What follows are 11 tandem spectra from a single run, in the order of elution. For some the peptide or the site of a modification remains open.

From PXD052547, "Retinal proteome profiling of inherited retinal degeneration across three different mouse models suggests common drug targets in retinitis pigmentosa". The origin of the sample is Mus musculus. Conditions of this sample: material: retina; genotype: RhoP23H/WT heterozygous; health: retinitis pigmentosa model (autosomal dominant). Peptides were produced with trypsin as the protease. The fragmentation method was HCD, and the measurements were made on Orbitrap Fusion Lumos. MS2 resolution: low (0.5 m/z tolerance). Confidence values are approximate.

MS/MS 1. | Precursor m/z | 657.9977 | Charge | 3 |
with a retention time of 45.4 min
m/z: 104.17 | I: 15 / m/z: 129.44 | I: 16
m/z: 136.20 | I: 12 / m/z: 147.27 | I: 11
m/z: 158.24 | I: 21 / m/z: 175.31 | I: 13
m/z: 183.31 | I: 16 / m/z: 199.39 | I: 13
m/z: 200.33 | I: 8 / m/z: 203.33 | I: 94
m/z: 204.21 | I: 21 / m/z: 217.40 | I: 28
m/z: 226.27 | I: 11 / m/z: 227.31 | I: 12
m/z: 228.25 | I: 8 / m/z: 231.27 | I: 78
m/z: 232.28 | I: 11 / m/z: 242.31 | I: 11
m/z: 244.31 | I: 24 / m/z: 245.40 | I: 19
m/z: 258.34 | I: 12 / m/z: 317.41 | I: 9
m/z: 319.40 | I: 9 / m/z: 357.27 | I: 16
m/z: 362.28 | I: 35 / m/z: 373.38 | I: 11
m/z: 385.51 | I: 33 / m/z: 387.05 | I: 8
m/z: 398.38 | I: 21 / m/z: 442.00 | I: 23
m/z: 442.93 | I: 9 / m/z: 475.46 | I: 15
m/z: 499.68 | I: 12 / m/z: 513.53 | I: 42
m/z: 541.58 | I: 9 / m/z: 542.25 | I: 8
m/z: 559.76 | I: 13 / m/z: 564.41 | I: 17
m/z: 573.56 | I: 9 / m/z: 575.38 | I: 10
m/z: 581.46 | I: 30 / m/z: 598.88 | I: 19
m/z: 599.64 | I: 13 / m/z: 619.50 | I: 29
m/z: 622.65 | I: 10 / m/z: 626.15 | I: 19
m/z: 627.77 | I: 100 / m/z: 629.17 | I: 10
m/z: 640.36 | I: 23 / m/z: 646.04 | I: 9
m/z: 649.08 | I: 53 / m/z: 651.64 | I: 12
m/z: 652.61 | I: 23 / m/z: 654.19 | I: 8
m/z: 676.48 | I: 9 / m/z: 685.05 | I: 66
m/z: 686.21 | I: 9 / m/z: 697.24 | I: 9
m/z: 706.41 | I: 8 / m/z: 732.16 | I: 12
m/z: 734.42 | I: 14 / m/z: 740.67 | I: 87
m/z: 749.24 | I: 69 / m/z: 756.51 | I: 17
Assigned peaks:
175.31	y1 +R
385.51	y3 +PL
513.53	y4 +K
756.51	y7 +GAD
598.88	y11²⁺
627.77	y12²⁺ +G
685.05	y13²⁺ +D
749.24	y14²⁺ +Q
581.46	y16³⁺ +MI
231.27	b2 +MV
362.28	b3 +M
475.46	b4 +I
158.24	y1-NH3
203.33	a2
104.17	immonium M
Sequences that fit:
#1 MVMIQDGPQNTGADKPLR isolated at M+1	85%
Elemental formula: C82H139N25O27S2; Source protein: Far upstream element-binding protein 1 (Fubp1, Q91WJ8); Residues the ladder does not order: M1-V2, P8-T11, G12-D14, P16-L17

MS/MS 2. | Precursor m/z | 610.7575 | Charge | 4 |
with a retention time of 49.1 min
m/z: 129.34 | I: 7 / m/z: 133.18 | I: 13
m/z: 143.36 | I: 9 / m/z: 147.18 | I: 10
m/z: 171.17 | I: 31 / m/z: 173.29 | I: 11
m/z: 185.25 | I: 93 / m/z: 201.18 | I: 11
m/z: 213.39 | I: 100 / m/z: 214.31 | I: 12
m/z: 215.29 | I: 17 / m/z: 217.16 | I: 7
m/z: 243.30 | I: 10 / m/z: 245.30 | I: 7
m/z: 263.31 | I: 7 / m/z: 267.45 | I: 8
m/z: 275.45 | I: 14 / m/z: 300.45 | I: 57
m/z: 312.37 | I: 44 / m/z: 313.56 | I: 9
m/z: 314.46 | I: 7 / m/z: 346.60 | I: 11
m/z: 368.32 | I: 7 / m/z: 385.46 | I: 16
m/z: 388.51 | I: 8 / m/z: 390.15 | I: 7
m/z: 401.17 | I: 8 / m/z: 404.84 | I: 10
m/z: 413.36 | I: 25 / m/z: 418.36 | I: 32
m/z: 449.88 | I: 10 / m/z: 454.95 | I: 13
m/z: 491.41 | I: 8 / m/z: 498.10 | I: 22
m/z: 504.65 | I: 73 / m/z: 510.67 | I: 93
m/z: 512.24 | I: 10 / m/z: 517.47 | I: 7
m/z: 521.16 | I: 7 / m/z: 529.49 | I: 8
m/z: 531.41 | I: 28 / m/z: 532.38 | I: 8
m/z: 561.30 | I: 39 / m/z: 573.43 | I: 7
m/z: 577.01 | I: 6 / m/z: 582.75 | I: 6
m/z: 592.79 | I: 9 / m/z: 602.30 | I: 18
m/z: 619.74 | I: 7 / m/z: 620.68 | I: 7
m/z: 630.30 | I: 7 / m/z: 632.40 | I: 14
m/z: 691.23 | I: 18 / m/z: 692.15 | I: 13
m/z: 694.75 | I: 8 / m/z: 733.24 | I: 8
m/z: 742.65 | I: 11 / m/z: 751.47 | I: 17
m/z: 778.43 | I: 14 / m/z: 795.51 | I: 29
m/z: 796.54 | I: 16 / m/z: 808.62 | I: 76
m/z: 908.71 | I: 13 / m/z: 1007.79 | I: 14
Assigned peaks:
418.36	y3 +QDR
531.41	y4 +I
691.23	y5 +C(+57.02)
778.43	y6 +S
245.30	b2 +ED
529.49	b9²⁺
751.47	b13²⁺
577.01	b10-H2O²⁺
742.65	b13-H2O²⁺
217.16	a2
532.38	y4 M+1
Sequences that fit:
#1 EDHKGVMMELSEDC(+57.02)SC(+57.02)IQDR isolated at M+1	85%
Elemental formula: C95H155N29O38S4; Source protein: Gamma-crystallin C (Crygc, Q61597); Residues the ladder does not order: E1-D2, H3-E9, L10-D13, Q18-R20

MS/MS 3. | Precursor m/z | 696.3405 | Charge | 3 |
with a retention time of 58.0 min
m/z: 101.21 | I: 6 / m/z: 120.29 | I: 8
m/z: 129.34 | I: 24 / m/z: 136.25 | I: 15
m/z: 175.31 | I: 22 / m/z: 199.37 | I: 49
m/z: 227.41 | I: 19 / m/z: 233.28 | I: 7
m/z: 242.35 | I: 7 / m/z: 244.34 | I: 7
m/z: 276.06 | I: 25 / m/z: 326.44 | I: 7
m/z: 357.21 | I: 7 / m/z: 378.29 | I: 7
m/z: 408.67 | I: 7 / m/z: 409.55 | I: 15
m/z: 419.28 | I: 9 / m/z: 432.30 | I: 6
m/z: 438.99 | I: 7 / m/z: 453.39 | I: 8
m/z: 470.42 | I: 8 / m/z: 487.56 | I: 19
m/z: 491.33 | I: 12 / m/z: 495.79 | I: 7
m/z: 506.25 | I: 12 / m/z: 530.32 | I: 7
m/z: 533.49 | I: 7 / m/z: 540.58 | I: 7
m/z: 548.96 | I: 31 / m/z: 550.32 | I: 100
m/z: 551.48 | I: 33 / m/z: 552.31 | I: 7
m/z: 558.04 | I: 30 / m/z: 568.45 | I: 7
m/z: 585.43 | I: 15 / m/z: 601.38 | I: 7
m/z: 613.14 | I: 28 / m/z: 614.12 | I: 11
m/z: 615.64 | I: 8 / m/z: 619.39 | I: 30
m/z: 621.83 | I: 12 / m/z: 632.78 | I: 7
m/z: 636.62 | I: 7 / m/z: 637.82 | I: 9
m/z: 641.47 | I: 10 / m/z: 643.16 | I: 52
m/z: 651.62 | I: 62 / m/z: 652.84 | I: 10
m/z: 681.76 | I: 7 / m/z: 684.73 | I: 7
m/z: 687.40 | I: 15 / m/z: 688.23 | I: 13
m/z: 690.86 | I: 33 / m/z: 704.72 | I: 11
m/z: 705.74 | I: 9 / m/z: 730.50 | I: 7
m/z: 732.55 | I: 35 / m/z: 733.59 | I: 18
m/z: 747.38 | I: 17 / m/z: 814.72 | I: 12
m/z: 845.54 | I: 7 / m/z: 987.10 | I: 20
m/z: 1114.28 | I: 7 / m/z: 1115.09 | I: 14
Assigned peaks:
175.31	y1 +R
550.32	y4 +PYD
276.06	y4²⁺
651.62	y5 +T
326.44	y5²⁺
814.72	y6 +Y
558.04	y9²⁺ +QN(+0.98)G
621.83	y10²⁺ +Q
470.42	b4
585.43	b5 +D
732.55	b6 +F
845.54	b7 +L
487.56	b8²⁺ +Q
637.82	b11²⁺ +QN(+0.98)G
533.49	y4-NH3
548.96	y9-H2O²⁺
613.14	y10-H2O²⁺
568.45	b5-NH3
199.37	a2
227.41	b2 or y3²⁺
120.29	immonium F
136.25	immonium Y
733.59	b6 M+1
Sequences that fit:
#1 LIKDDFLQQN(+0.98)GYTPYDR	85%
#2 LIKDDFLQQ(+0.98)NGYTPYDR	10%
Elemental formula: C94H139N23O31; Source protein: V-type proton ATPase catalytic subunit A (Atp6v1a, P50516); Residues the ladder does not order: L1-D4, Q9-G11, P14-D16

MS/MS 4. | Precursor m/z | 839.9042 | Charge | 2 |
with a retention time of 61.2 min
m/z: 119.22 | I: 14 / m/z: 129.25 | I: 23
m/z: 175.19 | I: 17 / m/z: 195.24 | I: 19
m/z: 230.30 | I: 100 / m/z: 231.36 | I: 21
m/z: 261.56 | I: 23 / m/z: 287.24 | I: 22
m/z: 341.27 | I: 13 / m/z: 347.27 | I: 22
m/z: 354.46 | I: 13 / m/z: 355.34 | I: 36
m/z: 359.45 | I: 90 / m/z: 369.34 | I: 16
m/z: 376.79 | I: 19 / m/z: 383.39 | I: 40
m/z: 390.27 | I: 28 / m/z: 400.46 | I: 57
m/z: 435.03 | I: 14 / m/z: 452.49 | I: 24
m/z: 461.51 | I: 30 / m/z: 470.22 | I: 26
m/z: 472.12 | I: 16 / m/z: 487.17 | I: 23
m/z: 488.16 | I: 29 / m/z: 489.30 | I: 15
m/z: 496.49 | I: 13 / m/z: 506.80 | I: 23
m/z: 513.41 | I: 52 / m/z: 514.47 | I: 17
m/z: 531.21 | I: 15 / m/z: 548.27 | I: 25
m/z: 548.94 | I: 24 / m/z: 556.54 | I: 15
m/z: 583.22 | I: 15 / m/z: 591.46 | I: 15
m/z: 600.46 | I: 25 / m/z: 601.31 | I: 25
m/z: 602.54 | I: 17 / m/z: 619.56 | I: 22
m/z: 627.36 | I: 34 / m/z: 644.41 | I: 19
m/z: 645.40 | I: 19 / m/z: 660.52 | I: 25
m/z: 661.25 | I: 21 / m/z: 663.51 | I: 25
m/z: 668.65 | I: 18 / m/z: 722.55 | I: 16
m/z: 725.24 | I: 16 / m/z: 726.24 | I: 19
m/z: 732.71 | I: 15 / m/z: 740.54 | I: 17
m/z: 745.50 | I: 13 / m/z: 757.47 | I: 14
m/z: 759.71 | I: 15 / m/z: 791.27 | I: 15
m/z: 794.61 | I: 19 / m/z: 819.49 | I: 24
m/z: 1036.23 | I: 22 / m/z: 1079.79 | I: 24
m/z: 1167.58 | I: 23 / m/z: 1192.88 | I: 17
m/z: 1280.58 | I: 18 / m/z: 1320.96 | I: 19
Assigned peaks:
175.19	y1 +R
347.27	y3 +TA
660.52	y6 +AEL
1320.96	y12
661.25	y12²⁺
230.30	b2 +TQ
359.45	b3 +E
488.16	b4 +Q(+0.98)
601.31	b5 +L
341.27	b3-H2O
470.22	b4-H2O
644.41	a6
Sequences that fit:
#1 TQEQ(+0.98)LASEMAELTAR	55%

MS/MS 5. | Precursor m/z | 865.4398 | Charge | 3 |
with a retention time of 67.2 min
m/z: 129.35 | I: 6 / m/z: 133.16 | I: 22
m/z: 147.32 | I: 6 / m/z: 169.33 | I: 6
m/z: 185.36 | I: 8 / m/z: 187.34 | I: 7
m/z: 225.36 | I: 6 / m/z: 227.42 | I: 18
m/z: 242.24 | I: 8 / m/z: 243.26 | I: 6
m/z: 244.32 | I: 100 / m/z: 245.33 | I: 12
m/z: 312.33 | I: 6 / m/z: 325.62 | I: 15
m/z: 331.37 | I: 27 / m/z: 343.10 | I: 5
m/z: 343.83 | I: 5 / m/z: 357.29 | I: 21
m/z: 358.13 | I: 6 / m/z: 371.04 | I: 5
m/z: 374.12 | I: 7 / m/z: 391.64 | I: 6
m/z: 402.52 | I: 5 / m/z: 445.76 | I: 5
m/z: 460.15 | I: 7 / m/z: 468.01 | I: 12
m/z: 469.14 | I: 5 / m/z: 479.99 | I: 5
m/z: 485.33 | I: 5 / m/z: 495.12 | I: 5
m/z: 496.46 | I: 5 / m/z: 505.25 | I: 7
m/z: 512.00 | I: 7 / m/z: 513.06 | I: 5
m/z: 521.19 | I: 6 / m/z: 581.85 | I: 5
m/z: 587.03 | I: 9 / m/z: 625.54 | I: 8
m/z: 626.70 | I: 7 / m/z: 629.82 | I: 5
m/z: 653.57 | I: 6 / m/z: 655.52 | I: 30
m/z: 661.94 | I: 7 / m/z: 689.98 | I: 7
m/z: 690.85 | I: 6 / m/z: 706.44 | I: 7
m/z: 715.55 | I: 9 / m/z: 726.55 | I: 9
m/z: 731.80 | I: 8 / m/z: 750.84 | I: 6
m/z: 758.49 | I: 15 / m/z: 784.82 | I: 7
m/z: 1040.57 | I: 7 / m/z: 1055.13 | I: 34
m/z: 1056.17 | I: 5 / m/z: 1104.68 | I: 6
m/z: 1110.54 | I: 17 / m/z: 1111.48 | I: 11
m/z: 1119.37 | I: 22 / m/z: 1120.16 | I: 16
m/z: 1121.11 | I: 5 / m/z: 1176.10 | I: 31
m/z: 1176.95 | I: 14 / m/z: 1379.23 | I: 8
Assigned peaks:
147.32	y1 +K
331.37	y3 +PS
655.52	y6 +PLN
726.55	y7 +A
689.98	y13²⁺
758.49	y14²⁺ +H
1055.13	y19²⁺
1119.37	y20²⁺ +Q
1176.10	y21²⁺ +L
244.32	b2 +DQ
357.29	b3 +L
485.33	b4 +Q
706.44	b12²⁺
715.55	b6-H2O
1110.54	y20-H2O²⁺ or y20-NH3²⁺
358.13	b3 M+1
Sequences that fit:
#1 DQLQTFSEEHPVLLTEAPLNPSK isolated at M+1	50%
#2 DQLQ(+0.98)TFSEEHPVLLTEAPLNPSK	35%
Source protein: Beta-centractin (Actr1b, Q8R5C5)

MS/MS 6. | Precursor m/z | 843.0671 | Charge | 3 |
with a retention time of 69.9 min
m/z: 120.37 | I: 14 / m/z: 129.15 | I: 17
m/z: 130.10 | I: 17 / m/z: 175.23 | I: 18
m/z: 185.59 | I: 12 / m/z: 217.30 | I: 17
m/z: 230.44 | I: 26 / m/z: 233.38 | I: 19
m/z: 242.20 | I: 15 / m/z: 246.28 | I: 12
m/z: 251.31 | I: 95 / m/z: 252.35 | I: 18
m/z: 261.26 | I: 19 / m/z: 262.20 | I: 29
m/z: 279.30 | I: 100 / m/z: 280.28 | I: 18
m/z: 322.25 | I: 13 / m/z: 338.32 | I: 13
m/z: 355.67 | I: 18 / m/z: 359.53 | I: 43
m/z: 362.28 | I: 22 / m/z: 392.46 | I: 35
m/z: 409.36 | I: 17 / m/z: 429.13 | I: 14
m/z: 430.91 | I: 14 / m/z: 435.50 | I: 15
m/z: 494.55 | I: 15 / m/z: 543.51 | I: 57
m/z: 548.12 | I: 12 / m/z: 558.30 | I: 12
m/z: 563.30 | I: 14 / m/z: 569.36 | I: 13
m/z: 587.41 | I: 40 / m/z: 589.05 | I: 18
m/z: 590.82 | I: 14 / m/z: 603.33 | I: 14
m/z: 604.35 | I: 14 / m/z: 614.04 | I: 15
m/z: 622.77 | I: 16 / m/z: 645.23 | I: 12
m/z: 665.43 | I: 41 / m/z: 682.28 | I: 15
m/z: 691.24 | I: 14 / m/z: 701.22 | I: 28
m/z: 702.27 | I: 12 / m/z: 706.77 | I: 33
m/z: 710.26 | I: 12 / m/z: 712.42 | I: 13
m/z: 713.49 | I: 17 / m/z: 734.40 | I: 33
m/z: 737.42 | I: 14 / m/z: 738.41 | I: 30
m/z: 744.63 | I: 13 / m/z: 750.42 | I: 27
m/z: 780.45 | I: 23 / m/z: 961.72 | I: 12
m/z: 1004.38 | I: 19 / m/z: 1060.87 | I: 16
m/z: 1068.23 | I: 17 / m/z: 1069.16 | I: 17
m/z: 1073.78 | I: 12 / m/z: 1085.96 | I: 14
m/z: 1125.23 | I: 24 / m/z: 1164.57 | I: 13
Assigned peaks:
175.23	y1 +R
246.28	y2 +A
359.53	y3 +L
587.41	y5 +LD
430.91	y7²⁺ +C(+57.02)L
543.51	y9²⁺ +PQ
1004.38	y17²⁺
1068.23	y18²⁺ +Q
750.42	y19³⁺ +I
279.30	b2 +DY
392.46	b3 +I
261.26	b2-H2O
961.72	b16-H2O²⁺
251.31	a2
Sequences that fit:
#1 DYIQSTMETEKDPQC(+57.02)LLDLAR isolated at M+1	70%
#2 DYIQSTMETEKDPQ(+0.98)C(+57.02)LLDLAR	15%

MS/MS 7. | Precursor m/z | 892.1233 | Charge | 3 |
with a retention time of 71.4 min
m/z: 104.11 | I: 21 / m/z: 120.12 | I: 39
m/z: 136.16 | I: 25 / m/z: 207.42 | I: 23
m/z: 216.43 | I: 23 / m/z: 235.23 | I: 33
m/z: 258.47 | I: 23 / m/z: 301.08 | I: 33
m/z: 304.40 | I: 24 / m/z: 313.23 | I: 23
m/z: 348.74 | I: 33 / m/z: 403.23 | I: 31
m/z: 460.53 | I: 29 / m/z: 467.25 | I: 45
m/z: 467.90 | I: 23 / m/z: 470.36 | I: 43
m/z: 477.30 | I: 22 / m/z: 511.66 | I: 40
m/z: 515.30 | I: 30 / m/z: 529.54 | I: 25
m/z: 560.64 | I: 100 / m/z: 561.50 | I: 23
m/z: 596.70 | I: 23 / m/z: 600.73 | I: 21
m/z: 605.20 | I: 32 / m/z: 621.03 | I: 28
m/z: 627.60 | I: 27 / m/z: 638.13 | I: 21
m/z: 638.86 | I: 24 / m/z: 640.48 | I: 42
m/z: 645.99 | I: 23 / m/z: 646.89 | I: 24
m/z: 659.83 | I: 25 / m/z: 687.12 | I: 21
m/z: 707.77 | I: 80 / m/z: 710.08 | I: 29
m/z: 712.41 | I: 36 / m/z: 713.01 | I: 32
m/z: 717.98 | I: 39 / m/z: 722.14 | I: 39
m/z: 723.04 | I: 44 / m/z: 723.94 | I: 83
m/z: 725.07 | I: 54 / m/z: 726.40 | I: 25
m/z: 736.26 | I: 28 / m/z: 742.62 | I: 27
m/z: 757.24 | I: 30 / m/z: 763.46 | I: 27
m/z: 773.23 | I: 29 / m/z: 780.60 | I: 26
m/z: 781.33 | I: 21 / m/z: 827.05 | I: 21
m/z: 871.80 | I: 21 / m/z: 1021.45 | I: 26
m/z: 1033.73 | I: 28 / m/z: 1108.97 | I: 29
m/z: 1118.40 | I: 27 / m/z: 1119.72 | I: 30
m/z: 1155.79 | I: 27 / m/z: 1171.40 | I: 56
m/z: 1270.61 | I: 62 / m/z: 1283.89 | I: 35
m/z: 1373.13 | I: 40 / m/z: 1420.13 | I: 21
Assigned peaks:
1119.72	y11
560.64	y11²⁺
723.04	y14²⁺ +PDL
780.60	y15²⁺ +D
712.41	b7
1108.97	b22²⁺
403.23	b4-H2O
120.12	immonium F
136.16	immonium Y
Sequences that fit:
#1 VSFSYAGLSSDDPDLGPAHVVTVIAR isolated at M+1	40%

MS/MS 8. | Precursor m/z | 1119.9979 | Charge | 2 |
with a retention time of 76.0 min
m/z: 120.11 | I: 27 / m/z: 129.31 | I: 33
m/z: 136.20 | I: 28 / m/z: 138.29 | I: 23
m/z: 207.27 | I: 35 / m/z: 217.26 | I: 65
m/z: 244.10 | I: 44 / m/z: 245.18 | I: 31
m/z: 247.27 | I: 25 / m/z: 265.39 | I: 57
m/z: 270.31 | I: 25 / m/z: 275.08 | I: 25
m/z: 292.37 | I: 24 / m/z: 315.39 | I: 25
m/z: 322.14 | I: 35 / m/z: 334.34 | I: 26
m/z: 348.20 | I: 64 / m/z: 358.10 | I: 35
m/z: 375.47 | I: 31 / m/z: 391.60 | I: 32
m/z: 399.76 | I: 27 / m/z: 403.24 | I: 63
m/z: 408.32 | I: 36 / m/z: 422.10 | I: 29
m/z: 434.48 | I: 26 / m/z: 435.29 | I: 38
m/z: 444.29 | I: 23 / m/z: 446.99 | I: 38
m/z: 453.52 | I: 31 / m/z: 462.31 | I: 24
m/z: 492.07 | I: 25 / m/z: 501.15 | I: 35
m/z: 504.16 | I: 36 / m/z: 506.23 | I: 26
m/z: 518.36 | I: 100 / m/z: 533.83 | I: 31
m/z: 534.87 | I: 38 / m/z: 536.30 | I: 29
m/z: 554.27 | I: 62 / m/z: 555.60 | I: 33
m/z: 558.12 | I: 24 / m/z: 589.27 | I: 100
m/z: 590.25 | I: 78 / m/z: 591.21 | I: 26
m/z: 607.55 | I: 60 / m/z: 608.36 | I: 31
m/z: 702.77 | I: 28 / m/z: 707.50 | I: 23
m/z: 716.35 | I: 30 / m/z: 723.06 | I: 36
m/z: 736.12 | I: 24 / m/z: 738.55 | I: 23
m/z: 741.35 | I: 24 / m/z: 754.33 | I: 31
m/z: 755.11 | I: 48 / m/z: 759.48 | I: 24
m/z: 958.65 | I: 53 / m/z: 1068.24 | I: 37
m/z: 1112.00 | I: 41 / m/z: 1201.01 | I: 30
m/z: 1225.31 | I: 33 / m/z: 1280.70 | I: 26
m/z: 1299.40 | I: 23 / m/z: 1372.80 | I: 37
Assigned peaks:
207.27	y2 +TS
322.14	y3 +D
453.52	y4 +M
554.27	y5 +T
1372.80	y12
536.30	b4
607.55	b5 +A
754.33	b6 +F
275.08	b2-H2O
403.24	b3-H2O
518.36	b4-H2O
589.27	b5-H2O
265.39	a2
120.11	immonium F
136.20	immonium Y
608.36	b5 M+1
Sequences that fit:
#1 EYQDAFLFN(+0.98)ELKGETMDTS	60%
#2 EYQDAFLFNELKGETMDTS isolated at M+1	35%
Source protein: RuvB-like 2 (Ruvbl2, Q9WTM5)

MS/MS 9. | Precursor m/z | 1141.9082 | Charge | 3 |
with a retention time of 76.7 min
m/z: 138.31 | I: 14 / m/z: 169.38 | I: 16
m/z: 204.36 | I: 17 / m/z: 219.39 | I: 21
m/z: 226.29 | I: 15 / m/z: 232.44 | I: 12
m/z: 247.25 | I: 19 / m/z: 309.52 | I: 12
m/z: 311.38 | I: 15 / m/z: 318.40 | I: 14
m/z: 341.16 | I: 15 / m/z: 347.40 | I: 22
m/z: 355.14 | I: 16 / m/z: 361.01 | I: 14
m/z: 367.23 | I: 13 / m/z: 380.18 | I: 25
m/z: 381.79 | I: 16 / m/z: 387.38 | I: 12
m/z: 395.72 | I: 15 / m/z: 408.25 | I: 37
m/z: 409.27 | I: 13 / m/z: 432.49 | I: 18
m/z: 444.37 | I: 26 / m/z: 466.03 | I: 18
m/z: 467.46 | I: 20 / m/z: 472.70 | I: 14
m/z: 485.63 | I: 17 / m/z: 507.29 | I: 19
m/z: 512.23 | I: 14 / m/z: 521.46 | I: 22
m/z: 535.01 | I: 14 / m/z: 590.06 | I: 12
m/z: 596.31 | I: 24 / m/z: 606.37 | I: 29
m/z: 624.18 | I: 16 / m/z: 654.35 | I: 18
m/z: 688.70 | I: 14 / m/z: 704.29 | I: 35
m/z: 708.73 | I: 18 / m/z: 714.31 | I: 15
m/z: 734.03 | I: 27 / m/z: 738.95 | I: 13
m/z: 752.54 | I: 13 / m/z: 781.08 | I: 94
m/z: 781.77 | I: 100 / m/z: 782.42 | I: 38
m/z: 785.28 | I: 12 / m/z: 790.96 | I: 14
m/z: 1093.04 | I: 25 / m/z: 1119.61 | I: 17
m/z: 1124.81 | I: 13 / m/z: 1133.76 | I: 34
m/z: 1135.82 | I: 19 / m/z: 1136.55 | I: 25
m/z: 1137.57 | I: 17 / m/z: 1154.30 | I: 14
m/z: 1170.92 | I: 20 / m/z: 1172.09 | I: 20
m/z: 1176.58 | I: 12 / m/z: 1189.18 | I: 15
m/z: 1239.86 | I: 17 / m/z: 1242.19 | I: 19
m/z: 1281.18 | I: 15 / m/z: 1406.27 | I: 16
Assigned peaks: -
Sequences that fit: none found

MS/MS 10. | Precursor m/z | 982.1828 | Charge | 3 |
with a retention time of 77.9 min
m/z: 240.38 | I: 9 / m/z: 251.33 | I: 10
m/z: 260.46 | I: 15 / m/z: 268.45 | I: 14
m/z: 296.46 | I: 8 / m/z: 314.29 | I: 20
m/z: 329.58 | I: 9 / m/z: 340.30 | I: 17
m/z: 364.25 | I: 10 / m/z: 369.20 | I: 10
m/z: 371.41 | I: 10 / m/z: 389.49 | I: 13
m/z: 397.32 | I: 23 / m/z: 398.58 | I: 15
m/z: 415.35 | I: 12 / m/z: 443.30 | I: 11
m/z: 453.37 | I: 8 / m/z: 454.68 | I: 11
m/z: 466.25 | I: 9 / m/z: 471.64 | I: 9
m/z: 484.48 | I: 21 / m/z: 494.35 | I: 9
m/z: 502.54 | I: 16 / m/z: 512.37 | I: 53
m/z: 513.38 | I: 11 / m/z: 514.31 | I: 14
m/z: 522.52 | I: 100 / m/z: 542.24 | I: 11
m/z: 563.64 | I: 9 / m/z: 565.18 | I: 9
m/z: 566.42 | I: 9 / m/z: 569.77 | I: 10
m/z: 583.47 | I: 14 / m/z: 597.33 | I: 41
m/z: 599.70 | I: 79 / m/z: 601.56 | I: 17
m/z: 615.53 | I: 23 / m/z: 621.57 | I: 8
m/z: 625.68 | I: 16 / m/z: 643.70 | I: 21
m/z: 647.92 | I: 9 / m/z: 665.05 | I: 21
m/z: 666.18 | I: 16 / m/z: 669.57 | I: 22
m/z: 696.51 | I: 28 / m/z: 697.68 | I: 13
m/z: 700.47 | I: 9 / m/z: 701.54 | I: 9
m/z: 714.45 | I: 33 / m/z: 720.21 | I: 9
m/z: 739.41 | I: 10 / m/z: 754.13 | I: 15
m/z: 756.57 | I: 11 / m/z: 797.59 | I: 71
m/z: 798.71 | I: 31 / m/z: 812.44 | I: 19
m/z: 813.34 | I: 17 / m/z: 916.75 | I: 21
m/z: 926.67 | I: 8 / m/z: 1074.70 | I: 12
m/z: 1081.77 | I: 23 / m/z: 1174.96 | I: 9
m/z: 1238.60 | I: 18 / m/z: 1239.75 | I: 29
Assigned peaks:
260.46	y2 +LK
389.49	y3 +E
502.54	y4 +L
599.70	y5 +P
700.47	y6 +T
797.59	y7 +P
1081.77	y10 +GVQ
720.21	y13²⁺ +EDL
251.33	b2 +IH
364.25	b3 +I
566.42	b5 +SD
812.44	b7 +VM(+15.99)
563.64	b10²⁺ +PTD
371.41	y3-H2O
484.48	y4-H2O
798.71	y7 M+1
Sequences that fit:
#1 IHISDVM(+15.99)PTDLPGLEDLGVQPTPLELK isolated at M+1	70%
#2 IHISDVM(+15.99)PTDLPGLEDLGVQ(+0.98)PTPLELK	15%
Source protein: NADH dehydrogenase [ubiquinone] 1 alpha subcomplex subunit 9, mitochondrial (Ndufa9, Q9DC69)

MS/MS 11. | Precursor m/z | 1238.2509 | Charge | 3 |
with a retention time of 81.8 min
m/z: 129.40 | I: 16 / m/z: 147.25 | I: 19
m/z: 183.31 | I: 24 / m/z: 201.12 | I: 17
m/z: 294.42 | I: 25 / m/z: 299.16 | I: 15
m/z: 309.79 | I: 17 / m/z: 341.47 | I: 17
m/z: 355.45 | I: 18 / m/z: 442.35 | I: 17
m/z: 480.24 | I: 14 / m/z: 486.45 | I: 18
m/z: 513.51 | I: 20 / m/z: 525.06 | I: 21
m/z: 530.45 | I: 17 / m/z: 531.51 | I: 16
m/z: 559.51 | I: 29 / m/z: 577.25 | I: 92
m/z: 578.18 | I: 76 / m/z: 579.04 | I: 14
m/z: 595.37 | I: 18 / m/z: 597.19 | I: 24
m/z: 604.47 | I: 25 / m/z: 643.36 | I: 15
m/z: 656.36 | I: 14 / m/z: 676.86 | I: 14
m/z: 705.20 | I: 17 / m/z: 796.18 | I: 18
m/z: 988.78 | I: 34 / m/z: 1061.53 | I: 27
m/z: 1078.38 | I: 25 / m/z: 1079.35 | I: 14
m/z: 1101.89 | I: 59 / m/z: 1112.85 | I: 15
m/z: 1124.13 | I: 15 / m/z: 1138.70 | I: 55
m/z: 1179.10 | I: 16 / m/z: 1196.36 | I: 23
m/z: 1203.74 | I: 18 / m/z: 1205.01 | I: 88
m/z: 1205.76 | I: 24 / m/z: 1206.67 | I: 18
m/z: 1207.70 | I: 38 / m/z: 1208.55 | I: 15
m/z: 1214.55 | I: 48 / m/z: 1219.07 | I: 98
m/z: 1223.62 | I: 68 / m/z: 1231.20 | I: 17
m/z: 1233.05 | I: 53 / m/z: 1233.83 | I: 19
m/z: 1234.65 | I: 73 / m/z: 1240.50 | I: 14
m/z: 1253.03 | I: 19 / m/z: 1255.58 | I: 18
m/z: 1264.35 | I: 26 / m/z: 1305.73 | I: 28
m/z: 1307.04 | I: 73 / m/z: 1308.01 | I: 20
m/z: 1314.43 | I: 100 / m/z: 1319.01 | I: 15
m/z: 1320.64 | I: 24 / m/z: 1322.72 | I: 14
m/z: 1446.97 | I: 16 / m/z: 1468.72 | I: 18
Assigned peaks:
147.25	y1 +K
294.42	y2 +F
480.24	y3 +W
577.25	y4 +P
1078.38	y9
1207.70	y10 +E
1320.64	y11 +L
1205.01	y21²⁺
299.16	b3 +KIG
988.78	b9
530.45	b10²⁺ +A
1305.73	b12 +FV
1061.53	y9-NH3
656.36	b6-NH3
1079.35	y9 M+1
1208.55	y10 M+1
Sequences that fit:
#1 KIGYNPDTVAFVPISGWNGDNM(+15.99)LEPSAN(+0.98)MPWFK	75%